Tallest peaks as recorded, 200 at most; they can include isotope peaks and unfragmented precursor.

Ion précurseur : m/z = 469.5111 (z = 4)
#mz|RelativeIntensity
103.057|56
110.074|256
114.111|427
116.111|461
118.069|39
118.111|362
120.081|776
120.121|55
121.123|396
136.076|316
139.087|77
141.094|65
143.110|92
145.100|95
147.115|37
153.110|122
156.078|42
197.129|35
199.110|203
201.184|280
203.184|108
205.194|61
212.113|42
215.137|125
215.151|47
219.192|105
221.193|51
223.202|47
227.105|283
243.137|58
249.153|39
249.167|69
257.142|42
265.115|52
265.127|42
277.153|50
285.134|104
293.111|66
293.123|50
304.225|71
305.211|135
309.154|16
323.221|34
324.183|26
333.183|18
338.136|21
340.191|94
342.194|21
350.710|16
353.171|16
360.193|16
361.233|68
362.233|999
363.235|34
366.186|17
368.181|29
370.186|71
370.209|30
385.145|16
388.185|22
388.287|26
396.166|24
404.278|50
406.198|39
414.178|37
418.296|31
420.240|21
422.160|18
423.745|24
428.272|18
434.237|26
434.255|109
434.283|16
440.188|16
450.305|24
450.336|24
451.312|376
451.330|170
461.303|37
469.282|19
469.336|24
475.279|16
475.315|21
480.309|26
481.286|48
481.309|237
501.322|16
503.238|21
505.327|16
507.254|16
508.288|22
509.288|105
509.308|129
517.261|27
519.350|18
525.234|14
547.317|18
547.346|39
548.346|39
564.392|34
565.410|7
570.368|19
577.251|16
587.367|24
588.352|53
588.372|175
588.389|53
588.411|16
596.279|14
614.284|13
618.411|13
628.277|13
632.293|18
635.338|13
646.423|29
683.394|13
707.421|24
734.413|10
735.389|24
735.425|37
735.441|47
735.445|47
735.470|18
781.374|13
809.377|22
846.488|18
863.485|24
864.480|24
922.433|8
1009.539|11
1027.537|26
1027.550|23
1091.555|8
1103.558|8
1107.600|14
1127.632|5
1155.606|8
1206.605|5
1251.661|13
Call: (itraq8)-GFPEIYEFHK(itraq8) (0.99)
PTMs: an iTRAQ 8-plex tag on the N-terminus and an iTRAQ 8-plex tag on K10
Chemical formula: C76[13C]14H131N19[15N]2O22
Theoretical neutral mass: 1874.0188 Da
Precursor error: -1.9 ppm
Share of listed intensity explained: 46%
Bonds covered: 8 of 9
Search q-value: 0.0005
Protein: Neutrophil cytosolic factor 1 (NCF1, A0ABI7YJC1)
Organism: Felis catus
Fragment ions:
* 110.074 = immonium H
* 114.111 = tag reporter
* 116.111 = tag reporter
* 118.111 = tag reporter
* 120.121 = tag reporter
* 121.123 = tag reporter
* 136.076 = immonium Y
* 305.211 = whole tag
* 362.233 = b1
* 363.235 = b1 iso1
* 388.185 = int(EIY-H2O)
* 396.166 = int(EFH-H2O)
* 406.198 = int(EIY)
* 414.178 = int(EFH)
* 423.745 = y4-H2O^2+
* 434.283 = y1-NH3
* 451.312 = y1
* 481.309 = a2
* 509.308 = b2
* 570.368 = y2-H2O
* 588.352 = b3-H2O
* 588.372 = y2
* 632.293 = int(PEIYE)
* 635.338 = y7^2+
* 735.389 = b4
* 735.445 = y3
* 846.488 = y4-H2O
* 1009.539 = y5-H2O
* 1027.550 = y5
* 1251.661 = y7-H2O

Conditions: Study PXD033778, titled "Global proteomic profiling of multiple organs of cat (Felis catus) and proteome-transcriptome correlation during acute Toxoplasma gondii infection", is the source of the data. Material from Felis catus was analysed. Recorded for this sample: time: 7 days post-infection. The proteins underwent trypsin digestion. Data acquired on TripleTOF 5600.